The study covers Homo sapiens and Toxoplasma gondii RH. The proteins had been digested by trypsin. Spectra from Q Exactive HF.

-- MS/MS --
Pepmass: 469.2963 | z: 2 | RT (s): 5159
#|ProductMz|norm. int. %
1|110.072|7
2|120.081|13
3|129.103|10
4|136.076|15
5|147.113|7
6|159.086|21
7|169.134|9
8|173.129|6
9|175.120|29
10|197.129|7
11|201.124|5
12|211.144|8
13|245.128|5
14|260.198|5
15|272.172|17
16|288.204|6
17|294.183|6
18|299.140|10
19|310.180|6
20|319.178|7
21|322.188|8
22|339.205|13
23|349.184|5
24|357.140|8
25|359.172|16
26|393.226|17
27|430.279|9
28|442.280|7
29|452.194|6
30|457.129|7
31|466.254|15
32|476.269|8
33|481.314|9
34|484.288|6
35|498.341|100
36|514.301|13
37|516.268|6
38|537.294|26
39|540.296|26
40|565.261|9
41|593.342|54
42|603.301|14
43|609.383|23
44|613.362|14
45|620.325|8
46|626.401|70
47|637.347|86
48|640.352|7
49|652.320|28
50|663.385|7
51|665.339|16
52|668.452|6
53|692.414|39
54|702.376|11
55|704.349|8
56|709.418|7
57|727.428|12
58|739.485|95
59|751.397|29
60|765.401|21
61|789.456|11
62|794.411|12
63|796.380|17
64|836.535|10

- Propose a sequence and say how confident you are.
  TPLQPLLR
Match confidence: firm, 99%
Other candidates: n/a

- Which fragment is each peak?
  y1 (175.12), y2 (288.20), b3-18 (294.18), int PLQ (339.21), y4-17 (481.31), y4 (498.34), y5 (626.40), y6 (739.49), y7 (836.54)
Probable second peptide in the scan: YYVTIIDAPGHR/3 at m/z 468.92, with y4 (466.25), y5 (537.29), y6 (652.32), y7 (765.40)